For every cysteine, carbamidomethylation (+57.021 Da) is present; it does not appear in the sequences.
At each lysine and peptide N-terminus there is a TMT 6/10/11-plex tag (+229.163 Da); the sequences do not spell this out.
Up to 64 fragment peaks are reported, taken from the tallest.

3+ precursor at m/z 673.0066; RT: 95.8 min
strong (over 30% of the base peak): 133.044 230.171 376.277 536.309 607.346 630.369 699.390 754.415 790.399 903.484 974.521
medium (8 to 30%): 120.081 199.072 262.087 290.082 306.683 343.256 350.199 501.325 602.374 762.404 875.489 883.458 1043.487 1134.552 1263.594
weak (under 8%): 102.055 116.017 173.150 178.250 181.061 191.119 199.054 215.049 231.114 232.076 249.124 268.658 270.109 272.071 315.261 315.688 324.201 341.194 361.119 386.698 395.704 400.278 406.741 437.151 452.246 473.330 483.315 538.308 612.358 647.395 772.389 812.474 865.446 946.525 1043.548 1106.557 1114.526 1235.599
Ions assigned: y1 +K at 376.277 | y2 +C at 536.309 | y2(2+) at 268.658 | y3 +A at 607.346 | y4 +F at 754.415 | y5 +E at 883.458 | y6 +C at 1043.487 | y7 +A at 1114.526 | b1 +L at 343.256 | b2 +G at 400.278 | b3 +T at 501.325 | b4 +E at 630.369 | b5 +C at 790.399 | b6 +L at 903.484 | b7 +A at 974.521 | b8 +C at 1134.552 | b9 +E at 1263.594 | y5-H2O at 865.446 | b3-H2O at 483.315 | b4-H2O at 612.358 | b5-H2O at 772.389 | a1 at 315.261 | a3 at 473.330 | a4 at 602.374 | a5 at 762.404 | a6 at 875.489 | a7 at 946.525 | a8 at 1106.557 | a9 at 1235.599 | AC internal at 232.076 | EC-CO internal at 262.087 | EC-H2O internal at 272.071 | EC internal at 290.082 | ACE internal at 361.119 | CEF internal at 437.151 | imm(E) at 102.055 | imm(F) at 120.081 | imm(C(cam)) at 133.044 | tag ion at 230.171
Best match: LGTECLACEFACK
Confidence: 0.99
PTMs: only the fixed ones
Mass error: +4.7 ppm
Share of listed intensity explained: 83%
Cleavages seen: 12 of 12
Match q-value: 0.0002
From protein: 4Fe-4S ferredoxin-type domain-containing protein (Dhaf_3088, B8G050)
Protein positions: 59-71
Order not fixed by the main ion series: none

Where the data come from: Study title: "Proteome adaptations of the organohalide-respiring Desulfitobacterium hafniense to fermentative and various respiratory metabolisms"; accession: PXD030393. Sample from Desulfitobacterium hafniense DCB-2. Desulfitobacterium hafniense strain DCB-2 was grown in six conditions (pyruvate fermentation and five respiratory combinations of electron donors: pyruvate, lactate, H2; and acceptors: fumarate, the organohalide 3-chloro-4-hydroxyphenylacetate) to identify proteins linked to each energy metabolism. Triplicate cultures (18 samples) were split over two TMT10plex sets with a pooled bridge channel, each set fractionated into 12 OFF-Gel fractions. Experimental condition: strain: DCB-2; material: cells; extract: OFF-Gel peptide fraction; fraction: 02. Enzyme used for proteolysis: trypsin. MS instrument: Orbitrap Fusion Lumos | fragmentation: HCD.